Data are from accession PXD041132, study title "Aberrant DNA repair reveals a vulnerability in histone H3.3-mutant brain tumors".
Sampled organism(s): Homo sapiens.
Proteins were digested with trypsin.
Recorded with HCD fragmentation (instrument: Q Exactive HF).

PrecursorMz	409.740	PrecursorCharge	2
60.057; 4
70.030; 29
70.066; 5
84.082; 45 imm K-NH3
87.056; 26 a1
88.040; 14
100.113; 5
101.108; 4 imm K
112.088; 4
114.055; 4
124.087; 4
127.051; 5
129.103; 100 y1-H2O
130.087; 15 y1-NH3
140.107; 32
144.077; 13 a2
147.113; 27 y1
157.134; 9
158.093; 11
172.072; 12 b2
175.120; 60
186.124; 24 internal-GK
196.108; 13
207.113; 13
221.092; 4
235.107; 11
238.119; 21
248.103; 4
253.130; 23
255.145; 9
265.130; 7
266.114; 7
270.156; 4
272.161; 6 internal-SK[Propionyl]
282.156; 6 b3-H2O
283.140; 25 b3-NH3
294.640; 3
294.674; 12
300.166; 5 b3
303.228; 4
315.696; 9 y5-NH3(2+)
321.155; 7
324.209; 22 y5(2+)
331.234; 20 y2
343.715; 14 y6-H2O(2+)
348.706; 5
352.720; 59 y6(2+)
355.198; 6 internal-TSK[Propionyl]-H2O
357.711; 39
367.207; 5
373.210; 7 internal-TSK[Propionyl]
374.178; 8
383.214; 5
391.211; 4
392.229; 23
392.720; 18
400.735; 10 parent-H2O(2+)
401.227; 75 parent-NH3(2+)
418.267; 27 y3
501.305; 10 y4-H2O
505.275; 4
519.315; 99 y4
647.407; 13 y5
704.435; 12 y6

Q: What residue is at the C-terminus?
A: Lysine [K].

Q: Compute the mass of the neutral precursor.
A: 817.465 Da, obtained as 2 × (m/z − 1.00728).

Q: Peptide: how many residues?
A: Its length is 7 residues.

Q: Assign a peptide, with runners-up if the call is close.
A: NGKTSK[Propionyl]K
ID confidence: 0.90

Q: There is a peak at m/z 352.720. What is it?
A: The m/z 352.720 peak is y6(2+), meaning the last 6 residues (GKTSKK), charge 2+.

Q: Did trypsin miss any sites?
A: Yes: after K3 (1 in all).

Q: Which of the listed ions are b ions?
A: b2 and b3.